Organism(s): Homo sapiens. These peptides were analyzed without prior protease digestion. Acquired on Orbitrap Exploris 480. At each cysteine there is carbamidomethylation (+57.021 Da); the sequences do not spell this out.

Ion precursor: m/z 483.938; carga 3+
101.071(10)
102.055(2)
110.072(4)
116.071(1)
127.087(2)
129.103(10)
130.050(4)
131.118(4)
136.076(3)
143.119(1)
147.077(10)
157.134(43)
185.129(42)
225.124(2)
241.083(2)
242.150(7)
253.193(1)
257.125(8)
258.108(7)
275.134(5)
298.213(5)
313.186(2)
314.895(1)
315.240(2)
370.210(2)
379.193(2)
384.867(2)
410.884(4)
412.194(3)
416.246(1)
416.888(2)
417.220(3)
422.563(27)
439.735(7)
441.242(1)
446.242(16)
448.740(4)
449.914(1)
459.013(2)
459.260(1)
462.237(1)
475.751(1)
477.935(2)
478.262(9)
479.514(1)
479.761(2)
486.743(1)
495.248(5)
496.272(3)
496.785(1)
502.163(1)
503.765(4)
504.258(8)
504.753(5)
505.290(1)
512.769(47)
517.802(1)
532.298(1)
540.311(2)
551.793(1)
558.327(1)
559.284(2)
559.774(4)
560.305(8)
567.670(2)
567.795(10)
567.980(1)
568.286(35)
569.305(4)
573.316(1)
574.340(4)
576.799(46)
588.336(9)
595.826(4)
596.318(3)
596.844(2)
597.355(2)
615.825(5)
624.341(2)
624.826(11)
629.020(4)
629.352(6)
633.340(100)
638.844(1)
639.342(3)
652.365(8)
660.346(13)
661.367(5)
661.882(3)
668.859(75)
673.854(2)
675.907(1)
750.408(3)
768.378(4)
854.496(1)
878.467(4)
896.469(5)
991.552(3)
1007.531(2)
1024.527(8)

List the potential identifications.
LALQGAKERAHQQ
Est. probability: 99%

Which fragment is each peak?
101.07 Q immonium | 102.06 E immonium | 110.07 H immonium | 130.05 y1-NH3 | 147.08 y1 | 157.13 a2 | 185.13 b2 | 242.15 LQ internal | 257.13 y2-H2O | 258.11 y2-NH3 | 275.13 y2 | 298.21 b3 | 313.19 ALQ internal | 370.21 ALQG internal | 384.87 y10+++ | 412.19 y3 | 422.56 y11+++ | 439.74 y7-H2O++ | 446.24 y12+++ | 448.74 y7++ | 477.94 precursor-H2O+++ | 478.26 precursor-NH3+++ | 503.77 y9-H2O++ | 504.26 y9-NH3++ | 512.77 y9++ | 567.80 y10-H2O++ | 568.29 y10-NH3++ | 576.80 y10++ | 588.34 b11++ | 624.34 y11-H2O++ | 624.83 y11-NH3++ | 633.34 y11++ | 652.37 b12++ | 660.35 y12-NH3++ | 668.86 y12++ | 768.38 y6 | 878.47 y7-H2O | 896.47 y7 | 1024.53 y9